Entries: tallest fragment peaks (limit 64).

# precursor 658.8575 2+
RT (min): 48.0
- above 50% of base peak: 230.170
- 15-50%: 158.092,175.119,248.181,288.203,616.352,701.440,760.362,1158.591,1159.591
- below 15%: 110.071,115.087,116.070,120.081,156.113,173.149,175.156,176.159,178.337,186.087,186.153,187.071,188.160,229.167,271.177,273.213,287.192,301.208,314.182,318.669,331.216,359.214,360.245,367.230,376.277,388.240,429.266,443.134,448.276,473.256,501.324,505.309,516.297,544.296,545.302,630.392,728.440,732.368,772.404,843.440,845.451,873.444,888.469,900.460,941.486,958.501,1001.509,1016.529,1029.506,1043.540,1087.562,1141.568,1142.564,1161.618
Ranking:
1. [TMT6plex]-ENADLAGELR (99%)
Mods: a TMT 6/10/11-plex tag on the N-terminus | Mass error: +5.3 ppm | Explained intensity: 41% | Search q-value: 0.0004 | Protein's organism: Homo sapiens | Measured neutral mass: 1315.700 Da | Residues whose order the peaks leave open: D4-L5
Peak annotations:
175.119 → y_1
288.203 → y_2
545.302 → y_5
958.501 → y_9
359.214 → b_1
473.256 → b_2
544.296 → b_3
772.404 → b_5
843.440 → b_6
900.460 → b_7
1029.506 → b_8
158.092 → y_1-NH3
271.177 → y_2-NH3
331.216 → a_1
516.297 → a_3
1001.509 → a_8
230.170 → cleaved tag
Further peaks fit a co-eluting peptide: [TMT6plex]-AQC[Carbamidomethyl]GGGLLGVR (2+, m/z 658.87): b_2 429.266, y_8 728.440, b_6 760.362, b_7 873.444, y_9 888.469, y_10 1016.529

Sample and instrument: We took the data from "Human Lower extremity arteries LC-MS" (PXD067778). Sample source (organism): Homo sapiens. Recorded for this sample: material: lower extremity artery. Digestion was done with trypsin. Peptides were fragmented with HCD and the spectra were recorded on TripleTOF 5600.